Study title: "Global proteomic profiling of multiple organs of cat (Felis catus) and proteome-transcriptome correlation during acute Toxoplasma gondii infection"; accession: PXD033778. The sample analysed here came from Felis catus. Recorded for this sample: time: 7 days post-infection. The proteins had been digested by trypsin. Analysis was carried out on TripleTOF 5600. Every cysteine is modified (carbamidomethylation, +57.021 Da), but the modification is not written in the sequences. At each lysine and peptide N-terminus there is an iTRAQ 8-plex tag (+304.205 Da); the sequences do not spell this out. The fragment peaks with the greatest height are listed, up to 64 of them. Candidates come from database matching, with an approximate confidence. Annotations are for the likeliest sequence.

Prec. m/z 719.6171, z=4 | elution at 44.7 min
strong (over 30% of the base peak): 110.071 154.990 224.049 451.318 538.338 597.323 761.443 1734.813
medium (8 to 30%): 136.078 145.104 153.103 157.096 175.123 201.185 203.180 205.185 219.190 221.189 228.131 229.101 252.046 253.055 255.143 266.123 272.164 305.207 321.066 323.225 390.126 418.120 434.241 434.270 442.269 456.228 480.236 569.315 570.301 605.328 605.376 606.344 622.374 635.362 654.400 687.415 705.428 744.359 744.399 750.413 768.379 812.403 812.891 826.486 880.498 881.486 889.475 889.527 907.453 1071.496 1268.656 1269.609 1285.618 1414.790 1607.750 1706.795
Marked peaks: 451.32 y1, 881.49 y5, 635.36 y8++, 597.32 b2, 744.40 b3, 907.45 b4, 1734.81 b11, 569.32 a2, 110.07 immonium H, 136.08 immonium Y
Best hit: EYFYYVDHQGQLFLDDSK (confidence 90%)
Modifications: only the fixed ones; Mass error: +2.3 ppm; Intensity explained: 22%; Backbone bonds with an ion: 7 of 17; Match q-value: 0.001; Neutral mass: 2874.439 Da; Residues whose order the peaks leave open: E1-Y2, Y5-G10, L12-F13, L14-S17